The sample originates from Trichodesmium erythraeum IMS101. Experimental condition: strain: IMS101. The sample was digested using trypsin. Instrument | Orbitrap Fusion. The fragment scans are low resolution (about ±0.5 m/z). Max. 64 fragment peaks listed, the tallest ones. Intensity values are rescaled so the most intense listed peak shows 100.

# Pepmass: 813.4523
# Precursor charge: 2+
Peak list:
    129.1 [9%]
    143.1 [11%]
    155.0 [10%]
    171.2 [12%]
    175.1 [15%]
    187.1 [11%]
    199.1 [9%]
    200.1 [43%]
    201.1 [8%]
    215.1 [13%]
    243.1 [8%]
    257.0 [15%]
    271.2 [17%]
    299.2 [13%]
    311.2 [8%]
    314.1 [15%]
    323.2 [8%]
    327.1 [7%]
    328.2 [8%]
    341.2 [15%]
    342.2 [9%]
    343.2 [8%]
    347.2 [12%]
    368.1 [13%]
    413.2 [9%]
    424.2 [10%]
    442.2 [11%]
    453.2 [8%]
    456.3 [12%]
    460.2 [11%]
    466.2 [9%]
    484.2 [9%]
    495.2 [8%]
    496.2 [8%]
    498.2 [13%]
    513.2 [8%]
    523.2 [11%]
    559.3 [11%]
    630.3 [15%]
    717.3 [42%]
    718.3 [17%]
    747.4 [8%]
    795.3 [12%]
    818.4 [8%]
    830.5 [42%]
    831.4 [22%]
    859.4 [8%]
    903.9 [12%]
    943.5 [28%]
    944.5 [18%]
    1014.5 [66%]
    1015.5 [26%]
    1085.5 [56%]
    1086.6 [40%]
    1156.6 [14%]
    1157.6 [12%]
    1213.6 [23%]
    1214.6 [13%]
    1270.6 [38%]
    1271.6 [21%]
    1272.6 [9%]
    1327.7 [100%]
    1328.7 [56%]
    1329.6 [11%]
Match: GAAVGGGAAALLSAVLGDR (confidence 0.99)
Molecular formula: C69H120N22O23 | Error: +0.2 ppm | Explained intensity: 72% | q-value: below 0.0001 | Protein's organism: Trichodesmium erythraeum | Observed mass: 1624.890 Da | Residues the ladder does not order: G1-A2, G17-D18
Interpreted peaks:
mz,ion
175.1,y1
347.2,y3
460.2,y4
559.3,y5
630.3,y6
717.3,y7
830.5,y8
943.5,y9
1014.5,y10
1085.5,y11
1156.6,y12
1213.6,y13
1270.6,y14
1327.7,y15
129.1,b2
200.1,b3
299.2,b4
413.2,b6
523.2,b8-H2O
271.2,a4
328.2,a5
513.2,a8
442.2,a7 or y4-H2O
718.3,y7+i
831.4,y8+i
944.5,y9+i
1015.5,y10+i
1086.6,y11+i
1157.6,y12+i
1214.6,y13+i
1271.6,y14+i
1328.7,y15+i